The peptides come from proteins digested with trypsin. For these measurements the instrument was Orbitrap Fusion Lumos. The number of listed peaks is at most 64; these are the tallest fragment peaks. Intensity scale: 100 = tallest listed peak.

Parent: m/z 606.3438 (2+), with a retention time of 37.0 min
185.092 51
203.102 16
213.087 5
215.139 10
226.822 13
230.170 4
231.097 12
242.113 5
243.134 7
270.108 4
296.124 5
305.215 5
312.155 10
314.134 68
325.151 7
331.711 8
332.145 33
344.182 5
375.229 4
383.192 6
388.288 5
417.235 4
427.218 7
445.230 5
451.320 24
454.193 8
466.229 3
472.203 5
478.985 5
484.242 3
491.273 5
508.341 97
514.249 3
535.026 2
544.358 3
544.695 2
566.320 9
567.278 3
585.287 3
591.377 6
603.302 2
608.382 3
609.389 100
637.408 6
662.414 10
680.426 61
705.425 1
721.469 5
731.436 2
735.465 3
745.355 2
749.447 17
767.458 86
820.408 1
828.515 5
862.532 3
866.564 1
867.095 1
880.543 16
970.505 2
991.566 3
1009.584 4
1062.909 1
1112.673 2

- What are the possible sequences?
  1. TTELSATGK[TMTpro], probability 0.99

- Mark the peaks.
  y3 609.389
y2 508.341
y5 767.458
b3-18 314.134
y4 680.426
b2-18 185.092
b3 332.145
y1 451.320
y5-18 749.447
y6 880.543
b2 203.102
internal TE 231.097
y4-18 662.414
internal EL-28 215.139
y4-18^2 331.711
internal EL 243.134
b4-18 427.218
y3-18 591.377
internal TE-18 213.087
tag ion 305.215
internal TEL 344.182
b4 445.230
y7 1009.584
y5-18^2 375.229
a4 417.235
y6-18 862.532
b6-18 585.287
y7-18 991.566
b5-18 514.249
b6 603.302

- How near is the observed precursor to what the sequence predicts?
  Theoretical m/z 606.3438; mass error +0.1 ppm.